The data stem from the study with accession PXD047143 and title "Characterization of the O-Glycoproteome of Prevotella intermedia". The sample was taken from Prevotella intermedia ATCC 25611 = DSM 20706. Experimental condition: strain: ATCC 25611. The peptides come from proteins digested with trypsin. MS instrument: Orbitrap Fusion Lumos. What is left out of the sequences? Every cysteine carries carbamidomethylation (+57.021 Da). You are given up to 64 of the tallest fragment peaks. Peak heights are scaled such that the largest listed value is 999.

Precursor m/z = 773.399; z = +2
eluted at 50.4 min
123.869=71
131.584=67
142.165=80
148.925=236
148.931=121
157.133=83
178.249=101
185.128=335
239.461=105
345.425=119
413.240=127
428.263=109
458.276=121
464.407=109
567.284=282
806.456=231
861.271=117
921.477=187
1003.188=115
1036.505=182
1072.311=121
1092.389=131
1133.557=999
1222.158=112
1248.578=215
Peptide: AIIDYFKEYDIR [0.90]
Elemental formula: C73H108N16O21; Monoisotopic mass: 1544.7875 Da; Matched intensity: 46%; Backbone bonds with an ion: 3 of 11; Protein's organism: Prevotella intermedia; Precursor neutral mass: 1544.783 Da; Order taken from the database: A1-I2, Y5-R12
Annotated peaks: {"y8": 1133.56, "y8 2+": 567.28, "y9": 1248.58, "b2": 185.13, "b4": 413.24, "a2": 157.13}